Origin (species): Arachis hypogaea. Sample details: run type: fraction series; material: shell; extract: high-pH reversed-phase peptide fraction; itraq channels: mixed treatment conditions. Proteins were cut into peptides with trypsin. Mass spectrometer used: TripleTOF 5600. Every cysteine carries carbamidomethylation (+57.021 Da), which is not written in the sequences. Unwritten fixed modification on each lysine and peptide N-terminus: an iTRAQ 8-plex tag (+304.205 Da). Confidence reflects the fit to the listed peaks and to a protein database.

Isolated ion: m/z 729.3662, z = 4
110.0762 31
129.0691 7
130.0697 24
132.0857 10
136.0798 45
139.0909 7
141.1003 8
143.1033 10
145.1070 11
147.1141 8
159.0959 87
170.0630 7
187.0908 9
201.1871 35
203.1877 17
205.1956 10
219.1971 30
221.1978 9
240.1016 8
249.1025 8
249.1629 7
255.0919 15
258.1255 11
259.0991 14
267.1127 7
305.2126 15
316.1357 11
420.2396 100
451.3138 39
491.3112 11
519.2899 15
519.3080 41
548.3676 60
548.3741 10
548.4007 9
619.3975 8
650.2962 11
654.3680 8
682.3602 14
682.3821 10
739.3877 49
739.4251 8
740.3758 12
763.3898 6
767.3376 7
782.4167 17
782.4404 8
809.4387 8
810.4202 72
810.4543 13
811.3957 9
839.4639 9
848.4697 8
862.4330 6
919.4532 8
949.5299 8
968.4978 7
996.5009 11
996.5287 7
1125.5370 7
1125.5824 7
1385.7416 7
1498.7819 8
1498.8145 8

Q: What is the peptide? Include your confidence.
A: DVYGAWEQYLGLEHTDNAPK - 99%

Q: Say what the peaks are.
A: whole tag = 305.2126, b1 = 420.2396, y1 = 451.3138, a2 = 491.3112, b2 = 519.3080, y2 = 548.3741, y3 = 619.3975, a3 = 654.3680, b3 = 682.3821, b4 = 739.3877, b5 = 810.4202, y5 = 848.4697, y6 = 949.5299, b6 = 996.5009, b7 = 1125.5370, y10 = 1385.7416, y11 = 1498.8145

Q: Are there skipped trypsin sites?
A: Zero missed sites.